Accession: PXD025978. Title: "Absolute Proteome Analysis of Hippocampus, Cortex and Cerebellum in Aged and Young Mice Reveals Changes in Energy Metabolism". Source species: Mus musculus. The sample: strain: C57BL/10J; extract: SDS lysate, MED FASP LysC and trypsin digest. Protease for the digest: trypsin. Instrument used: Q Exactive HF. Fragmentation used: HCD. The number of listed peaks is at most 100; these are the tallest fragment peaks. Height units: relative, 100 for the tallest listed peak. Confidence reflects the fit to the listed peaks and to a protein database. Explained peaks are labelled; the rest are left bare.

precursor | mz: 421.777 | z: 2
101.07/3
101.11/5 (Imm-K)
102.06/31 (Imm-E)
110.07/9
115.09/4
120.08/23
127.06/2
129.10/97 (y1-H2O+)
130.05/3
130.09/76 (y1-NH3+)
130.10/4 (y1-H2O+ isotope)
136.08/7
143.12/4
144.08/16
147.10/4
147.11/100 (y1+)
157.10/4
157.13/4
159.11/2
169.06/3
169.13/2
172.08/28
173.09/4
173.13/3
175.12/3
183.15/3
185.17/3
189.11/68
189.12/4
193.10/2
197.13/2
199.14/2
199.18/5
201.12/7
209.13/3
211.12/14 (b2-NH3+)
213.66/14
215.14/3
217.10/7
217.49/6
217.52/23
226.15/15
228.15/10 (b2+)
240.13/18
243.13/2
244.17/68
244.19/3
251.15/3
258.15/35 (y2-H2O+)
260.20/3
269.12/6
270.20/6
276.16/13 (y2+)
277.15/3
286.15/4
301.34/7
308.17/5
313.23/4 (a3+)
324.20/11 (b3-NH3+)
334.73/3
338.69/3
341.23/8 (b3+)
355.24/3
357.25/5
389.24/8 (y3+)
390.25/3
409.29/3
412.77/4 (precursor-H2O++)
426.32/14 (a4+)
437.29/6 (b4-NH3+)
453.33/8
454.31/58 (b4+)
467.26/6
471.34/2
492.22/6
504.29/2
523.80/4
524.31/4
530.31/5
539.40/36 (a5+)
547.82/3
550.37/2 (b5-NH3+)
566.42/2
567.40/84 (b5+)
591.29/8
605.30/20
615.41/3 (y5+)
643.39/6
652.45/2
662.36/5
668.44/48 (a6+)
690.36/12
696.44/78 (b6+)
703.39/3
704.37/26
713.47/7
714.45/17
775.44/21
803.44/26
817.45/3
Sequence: ARLILEK
ID confidence: low, 55%
Alternative assignments: ARLLIEK - very low, 30%; ARLLLEK - very low, 5%
Leucine and isoleucine cannot be told apart here.
Observed mass: 841.539 Da